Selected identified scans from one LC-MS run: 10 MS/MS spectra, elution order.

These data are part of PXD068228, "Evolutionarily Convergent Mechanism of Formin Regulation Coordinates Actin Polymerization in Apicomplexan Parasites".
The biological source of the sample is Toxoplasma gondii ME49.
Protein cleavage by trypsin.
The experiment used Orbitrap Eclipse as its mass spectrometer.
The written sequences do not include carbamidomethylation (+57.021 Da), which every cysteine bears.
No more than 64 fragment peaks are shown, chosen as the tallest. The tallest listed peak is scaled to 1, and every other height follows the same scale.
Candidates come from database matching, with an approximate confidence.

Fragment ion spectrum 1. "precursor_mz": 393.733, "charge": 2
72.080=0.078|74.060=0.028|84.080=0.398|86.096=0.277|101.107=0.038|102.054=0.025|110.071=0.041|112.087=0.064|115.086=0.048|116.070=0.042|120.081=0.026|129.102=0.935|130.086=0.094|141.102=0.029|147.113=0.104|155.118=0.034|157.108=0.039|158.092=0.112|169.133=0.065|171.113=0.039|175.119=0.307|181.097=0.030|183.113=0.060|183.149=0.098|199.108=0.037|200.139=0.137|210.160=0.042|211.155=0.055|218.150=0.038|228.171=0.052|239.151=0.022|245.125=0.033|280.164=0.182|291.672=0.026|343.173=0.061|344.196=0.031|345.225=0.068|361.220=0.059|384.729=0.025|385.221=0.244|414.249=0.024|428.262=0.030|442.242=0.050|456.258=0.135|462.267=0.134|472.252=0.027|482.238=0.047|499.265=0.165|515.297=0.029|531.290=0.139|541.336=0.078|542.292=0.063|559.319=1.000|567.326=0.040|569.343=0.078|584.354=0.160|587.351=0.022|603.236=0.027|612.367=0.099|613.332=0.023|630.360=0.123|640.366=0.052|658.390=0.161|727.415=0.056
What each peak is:
y1 175.119
imm L/I 86.096
precursor-NH3²⁺ 385.221
b5 499.265
y5 531.290
y4-H2O 456.258
y6 630.360
y1-NH3 158.092
imm V 72.080
y3 345.225
imm R-NH3 112.087
b4 442.242
b5-NH3 482.238
y1-H2O 157.108
precursor-H2O²⁺ 384.729
imm E 102.054
a4 414.249
y6-NH3 613.332
b2-NH3 239.151
Proposed peptide: RVGEGLR
Chance of being right: 99%
Explained intensity: 29%

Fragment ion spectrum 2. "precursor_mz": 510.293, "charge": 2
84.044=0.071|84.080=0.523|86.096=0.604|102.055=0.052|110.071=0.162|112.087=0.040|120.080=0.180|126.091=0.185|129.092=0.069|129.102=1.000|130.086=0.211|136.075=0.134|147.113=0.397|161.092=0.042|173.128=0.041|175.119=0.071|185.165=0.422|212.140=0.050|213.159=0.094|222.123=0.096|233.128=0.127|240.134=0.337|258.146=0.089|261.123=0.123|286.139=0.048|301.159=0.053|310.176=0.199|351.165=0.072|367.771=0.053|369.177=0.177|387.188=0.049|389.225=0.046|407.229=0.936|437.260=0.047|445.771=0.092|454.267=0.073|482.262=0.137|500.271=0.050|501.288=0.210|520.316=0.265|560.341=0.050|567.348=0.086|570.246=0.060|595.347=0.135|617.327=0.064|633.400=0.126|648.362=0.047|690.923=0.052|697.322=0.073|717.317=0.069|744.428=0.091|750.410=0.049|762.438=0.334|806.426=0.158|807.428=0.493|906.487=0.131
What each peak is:
y1-H2O 129.102
y3 407.229
imm L/I 86.096
imm K-NH3 84.080
y1 147.113
b2-H2O 240.134
y6 762.438
y4 520.316
y1-NH3 130.086
precursor-H2O²⁺ 501.288
y2 310.176
b3-H2O 369.177
b4-H2O 482.262
b5-H2O 595.347
imm Y 136.075
int PY-CO 233.128
y5 633.400
int PY 261.123
y7²⁺ 445.771
y6-H2O 744.428
b2 258.146
imm E-H2O 84.044
a1 102.055
b4 500.271
b3 387.188
y7-NH3²⁺ 437.260
Proposed peptide: EKEILPYK
Chance of being right: 99%
Explained intensity: 68%
From protein: Heat shock protein (TGME49_251780, A0A125YYP6)

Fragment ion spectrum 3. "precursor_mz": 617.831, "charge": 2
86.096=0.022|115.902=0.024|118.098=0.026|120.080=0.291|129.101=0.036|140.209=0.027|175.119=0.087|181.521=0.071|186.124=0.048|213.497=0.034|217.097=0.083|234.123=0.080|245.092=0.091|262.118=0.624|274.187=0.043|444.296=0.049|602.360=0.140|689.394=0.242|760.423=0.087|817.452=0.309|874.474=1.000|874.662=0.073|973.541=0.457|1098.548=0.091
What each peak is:
y10 874.474
b2 262.118
y11 973.541
y9 817.452
imm F 120.080
y7 689.394
y6 602.360
b2-NH3 245.092
y1 175.119
y8 760.423
a2 234.123
y4 444.296
y2 274.187
Proposed peptide: FNVGGASGTAVVR
Chance of being right: 99%
Explained intensity: 87%
From protein: Uncharacterized protein (TGME49_255160, S8F0C2)

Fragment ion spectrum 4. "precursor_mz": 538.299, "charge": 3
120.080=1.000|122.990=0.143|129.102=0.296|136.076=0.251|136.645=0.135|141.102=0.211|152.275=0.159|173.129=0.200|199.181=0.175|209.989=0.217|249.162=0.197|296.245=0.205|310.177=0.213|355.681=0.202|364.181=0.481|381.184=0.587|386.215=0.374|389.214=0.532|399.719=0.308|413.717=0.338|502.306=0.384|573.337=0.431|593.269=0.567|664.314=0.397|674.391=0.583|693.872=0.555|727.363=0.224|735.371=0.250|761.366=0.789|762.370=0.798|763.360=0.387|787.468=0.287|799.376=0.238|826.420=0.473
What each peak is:
imm F 120.080
b3 381.184
y7 674.391
y4 389.214
b6²⁺ 364.181
b7 826.420
y6 573.337
y5 502.306
b7²⁺ 413.717
y1-H2O 129.102
y8 787.468
b6 727.363
Proposed peptide: KDHFQAVITAIGQGK
Chance of being right: 99%
Explained intensity: 45%
From protein: Eukaryotic translation initiation factor 3 subunit E (TGME49_273520, A0A125YQR2)

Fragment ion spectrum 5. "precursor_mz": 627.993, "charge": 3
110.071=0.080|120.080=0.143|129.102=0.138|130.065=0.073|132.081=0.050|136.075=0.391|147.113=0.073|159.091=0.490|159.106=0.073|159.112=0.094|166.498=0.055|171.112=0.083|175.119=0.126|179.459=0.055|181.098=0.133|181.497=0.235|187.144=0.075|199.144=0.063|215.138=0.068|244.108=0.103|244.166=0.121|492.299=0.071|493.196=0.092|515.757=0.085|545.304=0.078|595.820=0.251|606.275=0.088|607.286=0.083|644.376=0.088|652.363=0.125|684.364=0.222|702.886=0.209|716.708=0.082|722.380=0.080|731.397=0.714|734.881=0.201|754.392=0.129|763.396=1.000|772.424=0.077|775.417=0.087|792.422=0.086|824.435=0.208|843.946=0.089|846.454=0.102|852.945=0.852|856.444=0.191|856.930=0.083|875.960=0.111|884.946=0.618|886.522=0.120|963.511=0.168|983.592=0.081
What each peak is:
y13²⁺ 763.396
y15-CH4SO²⁺ 852.945
y13-CH4SO²⁺ 731.397
y15²⁺ 884.946
imm W 159.091
imm Y 136.075
y11²⁺ 684.364
y12-CH4SO²⁺ 702.886
y14-CH4SO²⁺ 824.435
y12²⁺ 734.881
y14²⁺ 856.444
y13-H2O²⁺ 754.392
y1 175.119
y11-CH4SO²⁺ 652.363
b2 171.112
Proposed peptide: IGWGTIYNTM(ox)RPTISR
Chance of being right: 90%
Explained intensity: 60%
From protein: H(+)-transporting two-sector ATPase (TGME49_256970, A0A125YNI8)

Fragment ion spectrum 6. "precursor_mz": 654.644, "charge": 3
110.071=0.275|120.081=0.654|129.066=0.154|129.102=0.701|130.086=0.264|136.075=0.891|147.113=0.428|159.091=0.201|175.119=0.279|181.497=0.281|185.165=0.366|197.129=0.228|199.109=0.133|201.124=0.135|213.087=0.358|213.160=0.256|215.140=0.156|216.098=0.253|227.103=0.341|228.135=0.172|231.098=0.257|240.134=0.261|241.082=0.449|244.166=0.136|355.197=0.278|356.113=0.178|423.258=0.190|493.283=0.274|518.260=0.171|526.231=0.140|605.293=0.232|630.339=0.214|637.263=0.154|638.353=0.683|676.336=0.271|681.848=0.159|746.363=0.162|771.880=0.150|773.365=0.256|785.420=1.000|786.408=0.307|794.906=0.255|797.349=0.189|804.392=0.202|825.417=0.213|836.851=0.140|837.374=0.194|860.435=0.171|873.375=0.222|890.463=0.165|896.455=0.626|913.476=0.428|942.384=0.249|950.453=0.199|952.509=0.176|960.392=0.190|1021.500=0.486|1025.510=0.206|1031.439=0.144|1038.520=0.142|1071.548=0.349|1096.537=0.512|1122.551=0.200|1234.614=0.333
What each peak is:
y6 785.420
imm Y 136.075
y1-H2O 129.102
y5 638.353
imm F 120.081
y7-NH3 896.455
b2-H2O 241.082
y7 913.476
y1 147.113
int DP 213.087
y9 1071.548
int PE 227.103
y10 1234.614
int PEK 355.197
y1-NH3 130.086
a2 231.098
y13²⁺ 794.906
int SQ 216.098
int PEKYS 605.293
b7-H2O 873.375
b8-H2O 960.392
y3 423.258
b3-H2O 356.113
int PEKY 518.260
y11²⁺ 681.848
b9-H2O 1031.439
int FSQY 526.231
int PE-CO 199.109
Proposed peptide: EEDPEKYSAQFSQYIK
Chance of being right: 99%
Explained intensity: 56%
From protein: Ribosomal protein RPL5 (RPL5, A0A125YYH8)

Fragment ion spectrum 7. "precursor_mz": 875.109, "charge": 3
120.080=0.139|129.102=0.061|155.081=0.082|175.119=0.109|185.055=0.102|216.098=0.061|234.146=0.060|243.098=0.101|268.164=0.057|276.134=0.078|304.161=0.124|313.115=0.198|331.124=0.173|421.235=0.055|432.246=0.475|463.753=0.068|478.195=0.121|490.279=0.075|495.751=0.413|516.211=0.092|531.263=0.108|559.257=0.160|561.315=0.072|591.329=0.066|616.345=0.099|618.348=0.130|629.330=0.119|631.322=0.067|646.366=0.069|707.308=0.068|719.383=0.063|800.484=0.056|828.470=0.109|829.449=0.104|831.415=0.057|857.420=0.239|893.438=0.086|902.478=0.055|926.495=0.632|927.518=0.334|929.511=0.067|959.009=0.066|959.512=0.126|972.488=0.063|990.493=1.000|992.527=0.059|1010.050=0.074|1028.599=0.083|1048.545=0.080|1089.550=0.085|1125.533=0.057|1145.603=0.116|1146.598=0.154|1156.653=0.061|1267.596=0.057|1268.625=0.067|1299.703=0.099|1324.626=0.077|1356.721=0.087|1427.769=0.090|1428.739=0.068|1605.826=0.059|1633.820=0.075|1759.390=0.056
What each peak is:
y10 990.493
y10-CH4SO 926.495
y4 432.246
y10²⁺ 495.751
b17-NH3²⁺ 857.420
b3-H2O 313.115
b3 331.124
int PGSM(ox)GL 559.257
imm F 120.080
y20²⁺+i 959.512
b4 478.195
b2-H2O 185.055
y13 1299.703
y15 1427.769
y14 1356.721
y9 893.438
y11 1089.550
int GP 155.081
int QF 276.134
b13 1324.626
int PALHA 490.279
b16 1633.820
int PALHAA 561.315
y10-CH4SO²⁺ 463.753
b6 707.308
y20²⁺ 959.009
y10-H2O 972.488
int SQ 216.098
y1-H2O 129.102
y2 234.146
b10 1125.533
int GPL 268.164
b12 1267.596
Proposed peptide: DSQFQTPALHAAGPLVPGSM(ox)GLPTSK
Chance of being right: 90%
Explained intensity: 65%
From protein: PLU-1 family protein (TGME49_253750, S8F7G4)

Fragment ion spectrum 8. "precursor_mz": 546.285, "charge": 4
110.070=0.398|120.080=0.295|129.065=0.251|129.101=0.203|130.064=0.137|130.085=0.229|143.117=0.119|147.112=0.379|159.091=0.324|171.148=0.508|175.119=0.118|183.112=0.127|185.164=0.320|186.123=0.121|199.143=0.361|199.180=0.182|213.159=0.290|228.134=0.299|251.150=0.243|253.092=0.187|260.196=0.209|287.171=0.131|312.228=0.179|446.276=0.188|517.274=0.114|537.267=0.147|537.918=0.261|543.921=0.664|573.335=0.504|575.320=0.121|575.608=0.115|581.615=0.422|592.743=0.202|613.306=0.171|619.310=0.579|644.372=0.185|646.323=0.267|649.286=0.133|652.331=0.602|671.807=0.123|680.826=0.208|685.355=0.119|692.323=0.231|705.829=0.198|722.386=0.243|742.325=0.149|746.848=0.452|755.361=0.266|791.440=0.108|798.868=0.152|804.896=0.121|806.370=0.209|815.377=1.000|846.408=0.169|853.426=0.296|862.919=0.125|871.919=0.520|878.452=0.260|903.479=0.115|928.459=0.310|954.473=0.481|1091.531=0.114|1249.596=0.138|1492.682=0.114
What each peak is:
y13²⁺ 815.377
y13³⁺ 543.921
y16³⁺ 652.331
y15³⁺ 619.310
y14²⁺ 871.919
int VV-CO 171.148
y7 954.473
y12²⁺ 746.848
y14³⁺ 581.615
imm H 110.070
y1 147.112
int VV 199.143
imm W 159.091
int VL-CO 185.164
y15²⁺ 928.459
b3 228.134
y6 853.426
imm F 120.080
int VL 213.159
b2 129.065
y5 722.386
int LH 251.150
y1-NH3 130.085
y13-H2O²⁺ 806.370
y2 260.196
y11-NH3²⁺ 680.826
y1-H2O 129.101
y3 446.276
int HD 253.092
int VVL 312.228
y8-H2O²⁺ 537.267
y10 1249.596
y14-H2O²⁺ 862.919
y4 575.320
y17³⁺ 685.355
y8 1091.531
y12 1492.682
Proposed peptide: GAVVLLHDQGTHTMFEWLK
Chance of being right: 99%
Explained intensity: 71%
From protein: Serine aminopeptidase S33 domain-containing protein (TGME49_286580, S8F5C0)

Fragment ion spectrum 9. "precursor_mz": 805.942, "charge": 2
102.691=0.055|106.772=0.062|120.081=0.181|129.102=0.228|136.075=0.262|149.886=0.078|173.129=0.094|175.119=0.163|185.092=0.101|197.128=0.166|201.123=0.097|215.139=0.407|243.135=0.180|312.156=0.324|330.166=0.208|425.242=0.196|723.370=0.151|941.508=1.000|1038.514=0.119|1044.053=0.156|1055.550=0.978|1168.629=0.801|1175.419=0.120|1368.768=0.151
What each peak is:
y8 941.508
y9 1055.550
y10 1168.629
a2 215.139
b3-H2O 312.156
b3 330.166
b4-H2O 425.242
b2 243.135
y1 175.119
y12 1368.768
y9-NH3 1038.514
int LS 201.123
int LS-CO 173.129
Proposed peptide: ELSIINPENLELAR
Chance of being right: 90%
Explained intensity: 75%
From protein: non-specific serine/threonine protein kinase (TGME49_235750, A0A125YXB2)

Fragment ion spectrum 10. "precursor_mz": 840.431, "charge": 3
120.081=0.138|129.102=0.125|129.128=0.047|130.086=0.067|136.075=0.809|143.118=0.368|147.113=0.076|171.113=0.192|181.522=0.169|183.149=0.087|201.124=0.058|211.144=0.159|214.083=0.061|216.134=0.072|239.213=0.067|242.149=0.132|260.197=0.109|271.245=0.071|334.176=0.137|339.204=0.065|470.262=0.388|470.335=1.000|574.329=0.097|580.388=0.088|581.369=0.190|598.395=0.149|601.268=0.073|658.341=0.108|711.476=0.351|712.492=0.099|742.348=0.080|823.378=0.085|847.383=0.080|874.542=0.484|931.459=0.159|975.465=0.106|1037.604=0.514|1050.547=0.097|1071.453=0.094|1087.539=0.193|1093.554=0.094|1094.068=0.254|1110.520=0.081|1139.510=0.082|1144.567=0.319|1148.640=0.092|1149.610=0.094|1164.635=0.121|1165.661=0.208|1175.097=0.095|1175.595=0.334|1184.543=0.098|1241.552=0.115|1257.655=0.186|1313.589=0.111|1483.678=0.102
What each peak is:
y4 470.335
imm Y 136.075
y8 1037.604
y7 874.542
a2 143.118
y6 711.476
y9 1165.661
b2 171.113
y5-NH3 581.369
int PL 211.144
y5 598.395
b3 334.176
int LQ 242.149
y1-H2O 129.102
b13 1241.552
y2 260.197
y21²⁺ 1175.097
y20²⁺ 1093.554
y9-NH3 1148.640
int PL-CO 183.149
b16²⁺ 823.378
b12 1110.520
y1 147.113
int SK 216.134
y1-NH3 130.086
int LQP 339.204
Proposed peptide: AVYSSGASKGDSMLQYYLQPLLK
Chance of being right: 99%
Explained intensity: 60%
From protein: acid phosphatase (GAP50, A0A125YT84)
Apparently also in the isolation window: VTANPLEATGPLVIGGVCISTPPEK, charge 3, m/z 840.79; its peaks: b2 201.124, y4 470.262, y6 658.341, y8 931.459, y10 1087.539, y11 1144.567, b12 1164.635, y12 1257.655